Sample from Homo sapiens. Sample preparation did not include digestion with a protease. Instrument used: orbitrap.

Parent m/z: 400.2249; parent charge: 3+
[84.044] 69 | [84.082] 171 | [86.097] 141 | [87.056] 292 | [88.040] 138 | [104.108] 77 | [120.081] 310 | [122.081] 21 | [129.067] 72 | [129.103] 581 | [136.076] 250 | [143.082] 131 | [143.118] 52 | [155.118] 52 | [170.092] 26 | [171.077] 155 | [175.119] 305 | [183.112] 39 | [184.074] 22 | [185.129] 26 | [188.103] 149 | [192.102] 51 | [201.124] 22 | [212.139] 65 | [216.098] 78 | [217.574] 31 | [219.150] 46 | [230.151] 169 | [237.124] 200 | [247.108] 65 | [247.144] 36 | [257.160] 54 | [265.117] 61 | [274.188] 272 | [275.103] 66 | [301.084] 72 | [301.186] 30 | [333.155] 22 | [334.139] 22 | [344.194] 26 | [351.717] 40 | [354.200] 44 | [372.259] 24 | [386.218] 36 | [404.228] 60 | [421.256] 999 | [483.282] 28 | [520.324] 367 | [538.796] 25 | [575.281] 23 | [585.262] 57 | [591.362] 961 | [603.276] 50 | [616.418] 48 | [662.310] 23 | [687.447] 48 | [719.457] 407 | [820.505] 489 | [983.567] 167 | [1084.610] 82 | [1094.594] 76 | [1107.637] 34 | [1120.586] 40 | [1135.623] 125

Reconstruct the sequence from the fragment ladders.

Neutral mass 1197.653 Da (precursor m/z 400.2249, 3+).

y ladder (C-terminus first), start = water + proton (19.018):
y1 175.119: +156.101 = R
y2 274.188: +99.069 = V
y3 421.256: +147.068 = F
y4 520.324: +99.068 = V
y5 591.362: +71.038 = A
y6 719.457: +128.095 = K
y7 820.505: +101.048 = T
y8 983.567: +163.062 = Y
y9 1084.610: +101.043 = T
From the final y ion to the whole peptide (MH+): 114.05 = N

Answer: the peptide is NTYTKAVFVR, with calculated mass 1197.651 Da.

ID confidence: 0.99
Ion assignments: imm(K-NH3) 84.082 | a1 87.056 | imm(F) 120.081 | imm(Y) 136.076 | y1 175.119 | a2 188.103 | int(TK-H2O) 212.139 | b2 216.098 | int(VF-CO) 219.150 | int(TK) 230.151 | int(TY-CO) 237.124 | int(TY-H2O) 247.108 | int(VF) 247.144 | y2-NH3 257.160 | int(TY) 265.117 | y2 274.188 | int(TKA) 301.186 | y6-NH3++ 351.717 | y3-NH3 404.228 | y3 421.256 | y8-H2O++ 483.282 | y4 520.324 | y5 591.362 | b6-NH3 662.310 | y6 719.457 | y7 820.505 | y8 983.567 | y9 1084.610